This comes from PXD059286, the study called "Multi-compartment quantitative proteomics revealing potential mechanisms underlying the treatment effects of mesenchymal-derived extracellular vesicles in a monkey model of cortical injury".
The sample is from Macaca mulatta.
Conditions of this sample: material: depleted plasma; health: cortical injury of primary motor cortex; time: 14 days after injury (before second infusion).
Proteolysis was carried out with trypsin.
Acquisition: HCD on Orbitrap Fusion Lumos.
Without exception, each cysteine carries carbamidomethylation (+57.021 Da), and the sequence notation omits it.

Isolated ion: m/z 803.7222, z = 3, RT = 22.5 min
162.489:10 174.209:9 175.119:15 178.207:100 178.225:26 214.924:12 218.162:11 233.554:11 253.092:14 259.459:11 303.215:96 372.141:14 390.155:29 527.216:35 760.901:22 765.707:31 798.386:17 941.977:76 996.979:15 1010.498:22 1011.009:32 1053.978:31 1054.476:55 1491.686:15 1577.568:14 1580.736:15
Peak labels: y1+ = 175.119 | b2+ = 253.092 | y2+ = 303.215 | b3-H2O+ = 372.141 | b3+ = 390.155 | b4+ = 527.216 | y16++ = 941.977 | y17++ = 1010.498 | b18++ = 1053.978 | b18++ M+1 = 1054.476
ID: DHHHPHEPHEHGRPPPPDKR
Reliability: 0.90
Formula: C104H149N39O29
Monoisotopic mass: 2408.1383 Da
Explained intensity: 52%
Bond coverage: 5 of 19
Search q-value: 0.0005
Neutral mass: 2408.145 Da
Stretches of unproven order: D1-H2, P5-D18